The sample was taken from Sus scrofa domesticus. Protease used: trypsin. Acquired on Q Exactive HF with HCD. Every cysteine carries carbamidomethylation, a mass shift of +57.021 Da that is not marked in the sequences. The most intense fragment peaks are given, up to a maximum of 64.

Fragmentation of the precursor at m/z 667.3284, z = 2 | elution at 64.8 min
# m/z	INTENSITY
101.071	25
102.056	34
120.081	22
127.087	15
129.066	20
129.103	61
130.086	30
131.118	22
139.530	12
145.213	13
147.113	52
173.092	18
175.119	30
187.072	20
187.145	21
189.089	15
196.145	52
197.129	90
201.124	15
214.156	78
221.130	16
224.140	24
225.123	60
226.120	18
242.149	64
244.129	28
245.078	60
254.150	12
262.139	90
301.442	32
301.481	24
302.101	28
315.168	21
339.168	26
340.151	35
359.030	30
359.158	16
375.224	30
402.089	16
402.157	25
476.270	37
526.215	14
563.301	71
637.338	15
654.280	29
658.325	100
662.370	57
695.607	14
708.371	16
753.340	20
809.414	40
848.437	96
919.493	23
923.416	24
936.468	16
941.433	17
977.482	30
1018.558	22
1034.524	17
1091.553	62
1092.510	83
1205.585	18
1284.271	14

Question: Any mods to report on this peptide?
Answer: No, there is none to report.

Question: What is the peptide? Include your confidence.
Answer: QLDEGEVSTIDK
How sure: 0.99

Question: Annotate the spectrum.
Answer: 147.113 y1, 262.139 y2, 375.224 y3, 476.270 y4, 563.301 y5, 662.370 y6, 848.437 y8, 977.482 y9, 1092.510 y10, 1205.585 y11, 242.149 b2, 129.103 y1-H2O, 130.086 y1-NH3, 244.129 y2-H2O, 224.140 b2-H2O, 225.123 b2-NH3, 339.168 b3-H2O, 340.151 b3-NH3, 526.215 b5-NH3, 654.280 b6-H2O, 753.340 b7-H2O, 941.433 b9-H2O, 101.071 a1, 214.156 a2, 658.325 prec-H2O++, 187.072 int. EG, 245.078 int. DE, 302.101 int. DEG, 102.056 imm(E)
Probably co-isolated: LQGPQTAAEVYR, 2+, precursor 666.85. Ions: 175.119 y1, 708.371 y6, 809.414 y7, 1034.524 y9, 1091.553 y10